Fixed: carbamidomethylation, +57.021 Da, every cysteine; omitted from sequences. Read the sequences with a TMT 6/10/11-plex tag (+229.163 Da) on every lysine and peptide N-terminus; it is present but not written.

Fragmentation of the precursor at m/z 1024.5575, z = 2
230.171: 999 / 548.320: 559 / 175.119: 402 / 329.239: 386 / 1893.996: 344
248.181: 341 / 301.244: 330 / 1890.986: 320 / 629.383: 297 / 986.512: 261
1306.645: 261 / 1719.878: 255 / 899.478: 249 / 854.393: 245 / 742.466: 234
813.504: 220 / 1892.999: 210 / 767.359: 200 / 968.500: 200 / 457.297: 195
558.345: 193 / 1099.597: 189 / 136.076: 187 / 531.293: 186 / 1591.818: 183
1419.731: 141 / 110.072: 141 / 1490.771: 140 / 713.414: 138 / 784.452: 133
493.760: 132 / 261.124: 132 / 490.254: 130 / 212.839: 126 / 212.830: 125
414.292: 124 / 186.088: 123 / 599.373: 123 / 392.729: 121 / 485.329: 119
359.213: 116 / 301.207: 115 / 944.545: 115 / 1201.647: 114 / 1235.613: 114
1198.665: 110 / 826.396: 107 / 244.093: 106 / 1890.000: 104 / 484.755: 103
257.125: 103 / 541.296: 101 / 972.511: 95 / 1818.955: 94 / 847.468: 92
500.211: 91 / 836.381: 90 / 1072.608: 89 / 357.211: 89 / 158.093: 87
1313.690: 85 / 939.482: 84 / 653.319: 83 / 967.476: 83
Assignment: VQTAIAMQEVAEPYIR (confident, 99%)
Theoretical neutral mass: 2047.0975 Da; Explained intensity: 51%; From protein: Uridylate kinase (pyrH, Q31QY1); Species: Synechococcus elongatus; Precursor neutral mass: 2047.100 Da
Annotation:
230.171: 999 = whole tag / 548.320: 559 = y4 / 175.119: 402 = y1 / 329.239: 386 = b1 / 1893.996: 344 = ?
248.181: 341 = ? / 301.244: 330 = a1 / 1890.986: 320 = ? / 629.383: 297 = b4 / 986.512: 261 = ?
1306.645: 261 = y11 / 1719.878: 255 = y15 / 899.478: 249 = ? / 854.393: 245 = ? / 742.466: 234 = b5
813.504: 220 = b6 / 1892.999: 210 = ? / 767.359: 200 = ? / 968.500: 200 = ? / 457.297: 195 = b2
558.345: 193 = b3 / 1099.597: 189 = ? / 136.076: 187 = imm(Y) / 531.293: 186 = y4-NH3 / 1591.818: 183 = y14
1419.731: 141 = y12 / 110.072: 141 = ? / 1490.771: 140 = y13 / 713.414: 138 = ? / 784.452: 133 = ?
493.760: 132 = ? / 261.124: 132 = PY internal / 490.254: 130 = ? / 212.839: 126 = ? / 212.830: 125 = ?
414.292: 124 = ? / 186.088: 123 = ? / 599.373: 123 = ? / 392.729: 121 = ? / 485.329: 119 = ?
359.213: 116 = ? / 301.207: 115 = ? / 944.545: 115 = b7 / 1201.647: 114 = b9 / 1235.613: 114 = y10
1198.665: 110 = ? / 826.396: 107 = ? / 244.093: 106 = ? / 1890.000: 104 = ? / 484.755: 103 = ?
257.125: 103 = ? / 541.296: 101 = ? / 972.511: 95 = ? / 1818.955: 94 = ? / 847.468: 92 = y7
500.211: 91 = ? / 836.381: 90 = ? / 1072.608: 89 = b8 / 357.211: 89 = TAIA internal / 158.093: 87 = y1-NH3
1313.690: 85 = ? / 939.482: 84 = ? / 653.319: 83 = ? / 967.476: 83 = ?

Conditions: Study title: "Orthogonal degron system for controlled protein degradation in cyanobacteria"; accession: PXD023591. Taxon: Synechococcus elongatus PCC 7942 = FACHB-805. The study installs and optimizes an orthogonal degron system for inducible, controlled protein degradation in the cyanobacterium Synechococcus elongatus PCC 7942. Proteome-wide effects were assessed by TMT-labelled quantitative proteomics comparing uninduced cultures with cultures induced for 2 h and 4 h, three replicates each, all multiplexed in one run. Acetone precipitation, TFE-assisted reduction/alkylation, trypsin/LysC digestion, C18 StageTip cleanup, TMT labelling and pooling; nanoLC C18 125-min gradient on Q Exactive HF-X, top-15 HCD DDA. Sample details: strain: PCC 7942; method: TMT labelling, nanoLC-MS/MS Q Exactive HF-X, HCD DDA; mixed conditions: uninduced, 2 h induced, 4 h induced degron system (3 replicates each). The proteins had been digested by trypsin.